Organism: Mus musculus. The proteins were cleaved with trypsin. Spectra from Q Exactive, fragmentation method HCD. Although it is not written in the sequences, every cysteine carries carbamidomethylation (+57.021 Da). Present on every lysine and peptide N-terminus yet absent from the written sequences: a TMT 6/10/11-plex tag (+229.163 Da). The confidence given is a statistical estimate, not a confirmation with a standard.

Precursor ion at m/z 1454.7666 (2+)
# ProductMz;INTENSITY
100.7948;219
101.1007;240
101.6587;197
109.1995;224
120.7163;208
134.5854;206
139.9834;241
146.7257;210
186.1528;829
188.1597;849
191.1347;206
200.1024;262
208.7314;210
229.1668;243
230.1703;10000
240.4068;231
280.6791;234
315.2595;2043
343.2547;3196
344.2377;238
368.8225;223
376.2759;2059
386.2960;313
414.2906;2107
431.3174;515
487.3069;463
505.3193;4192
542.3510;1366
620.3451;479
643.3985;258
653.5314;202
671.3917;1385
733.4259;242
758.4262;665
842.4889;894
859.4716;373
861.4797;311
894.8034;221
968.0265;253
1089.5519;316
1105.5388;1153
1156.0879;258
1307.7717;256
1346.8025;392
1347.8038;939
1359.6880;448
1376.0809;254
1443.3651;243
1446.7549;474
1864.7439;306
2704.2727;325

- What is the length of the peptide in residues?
  Its length is 19 residues.

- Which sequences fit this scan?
  1. LAQESTMDVENDKQQLDEK	99%

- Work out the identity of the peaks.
  tag ion: 230.17
y2: 505.32
b1: 343.25
b2: 414.29
y1: 376.28
a1: 315.26
b4: 671.39
b3: 542.35
b8: 1105.54
b5: 758.43
y3: 620.35
y2-H2O: 487.31
y7: 1346.80
b6: 859.47
a2: 386.30
y5: 861.48
AQ internal: 200.10
a4: 643.40
y4: 733.43

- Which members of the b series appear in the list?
  b1, b2, b3, b4, b5, b6 and b8.